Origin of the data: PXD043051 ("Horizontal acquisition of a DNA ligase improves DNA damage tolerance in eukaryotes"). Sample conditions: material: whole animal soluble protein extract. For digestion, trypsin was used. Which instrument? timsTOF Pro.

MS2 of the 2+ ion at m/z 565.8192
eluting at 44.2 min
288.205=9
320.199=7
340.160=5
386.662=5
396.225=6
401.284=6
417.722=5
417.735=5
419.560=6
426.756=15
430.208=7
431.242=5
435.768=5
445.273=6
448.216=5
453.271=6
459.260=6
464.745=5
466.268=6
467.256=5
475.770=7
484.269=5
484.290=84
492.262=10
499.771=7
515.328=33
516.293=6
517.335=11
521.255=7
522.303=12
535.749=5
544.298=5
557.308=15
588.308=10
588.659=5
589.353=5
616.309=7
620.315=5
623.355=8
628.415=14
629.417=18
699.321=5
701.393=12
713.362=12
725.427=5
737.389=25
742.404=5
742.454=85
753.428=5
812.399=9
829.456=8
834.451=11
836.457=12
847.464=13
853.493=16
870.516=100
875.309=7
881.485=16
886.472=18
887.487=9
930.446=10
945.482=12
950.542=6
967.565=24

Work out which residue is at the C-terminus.
The residue is arginine (R).

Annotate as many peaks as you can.
870.516 [y7]; 742.454 [y6]; 484.290 [y8^2+]; 515.328 [y4]; 967.565 [y8]; 853.493 [y7-17]; 557.308 [p-17^2+]; 628.415 [y5]; 288.205 [y2]; 616.309 [b5]; 475.770 [y8-17^2+]; 950.542 [y8-17]; 401.284 [y3]; 340.160 [int. PQN]; 725.427 [y6-17]; 435.768 [y7^2+]

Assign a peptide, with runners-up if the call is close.
YPQNINLLR
Conf.: 99%
Probably co-isolated: FPGQLNADLR, 2+, precursor 565.80. Ions: 430.208 [b4]; 588.308 [y5]; 701.393 [y6]; 829.456 [y7]; 886.472 [y8]